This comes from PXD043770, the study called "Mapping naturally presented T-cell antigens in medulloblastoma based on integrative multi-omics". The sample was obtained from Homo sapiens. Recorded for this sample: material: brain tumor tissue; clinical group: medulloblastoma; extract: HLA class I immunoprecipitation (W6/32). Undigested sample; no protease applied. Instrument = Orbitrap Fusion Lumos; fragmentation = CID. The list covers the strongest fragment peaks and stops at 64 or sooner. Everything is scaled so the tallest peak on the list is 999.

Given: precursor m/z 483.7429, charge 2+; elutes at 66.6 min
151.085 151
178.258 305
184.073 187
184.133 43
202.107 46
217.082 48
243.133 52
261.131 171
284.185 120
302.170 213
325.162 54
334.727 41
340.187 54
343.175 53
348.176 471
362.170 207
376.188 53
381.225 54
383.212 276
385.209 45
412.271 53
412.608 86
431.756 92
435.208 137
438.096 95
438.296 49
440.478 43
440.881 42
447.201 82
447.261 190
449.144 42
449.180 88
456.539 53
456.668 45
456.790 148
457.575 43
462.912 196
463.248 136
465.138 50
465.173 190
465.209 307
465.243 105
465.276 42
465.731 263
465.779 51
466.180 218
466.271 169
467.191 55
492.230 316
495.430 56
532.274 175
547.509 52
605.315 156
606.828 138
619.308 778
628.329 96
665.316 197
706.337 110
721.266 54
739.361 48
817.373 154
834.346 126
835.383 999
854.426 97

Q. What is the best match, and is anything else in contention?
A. FVDLGSSEL 98%

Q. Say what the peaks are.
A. y2-H2O = 243.133, y3 = 348.176, b3 = 362.170, int VDLG = 385.209, y4 = 435.208, y5 = 492.230, b5 = 532.274, y6 = 605.315, b6 = 619.308, b7 = 706.337, b8-H2O = 817.373, b8 = 835.383

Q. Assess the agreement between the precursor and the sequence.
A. The calculated value is m/z 483.7426, and the resulting error is +0.7 ppm.